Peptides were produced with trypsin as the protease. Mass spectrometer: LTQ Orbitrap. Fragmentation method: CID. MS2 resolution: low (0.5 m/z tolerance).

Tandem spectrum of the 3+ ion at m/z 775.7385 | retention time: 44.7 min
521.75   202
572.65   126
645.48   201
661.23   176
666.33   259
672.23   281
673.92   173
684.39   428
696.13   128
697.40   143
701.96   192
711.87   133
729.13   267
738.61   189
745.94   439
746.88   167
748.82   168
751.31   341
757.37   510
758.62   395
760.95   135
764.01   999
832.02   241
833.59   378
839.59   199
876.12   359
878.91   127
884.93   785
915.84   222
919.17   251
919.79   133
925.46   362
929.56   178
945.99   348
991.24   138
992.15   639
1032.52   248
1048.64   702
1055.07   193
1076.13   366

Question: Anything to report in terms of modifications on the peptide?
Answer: No, there is none to report.

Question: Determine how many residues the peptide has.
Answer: The peptide has 21 residues.

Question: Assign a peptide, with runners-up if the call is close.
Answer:
1. QTITIYDVAREANVSMATVSR, probability 0.99

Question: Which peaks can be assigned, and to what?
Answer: 751.31 -> y7, 661.23 -> y12^2+, 745.94 -> y14^2+, 884.93 -> y16^2+, 992.15 -> y18^2+, 1048.64 -> y19^2+, 738.61 -> b13^2+, 1032.52 -> b19^2+, 1076.13 -> b20^2+

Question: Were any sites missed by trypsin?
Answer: 1 skipped, after R10.

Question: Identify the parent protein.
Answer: Catabolite control protein A (C8U37_109115, A0A2T5IKK2), residues 4 to 24.

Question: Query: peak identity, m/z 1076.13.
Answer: m/z 1076.13, ion b20^2+, the first 20 residues (QTITIYDVAREANVSMATVS), charge 2+.

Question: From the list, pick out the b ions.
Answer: b13, b19 and b20.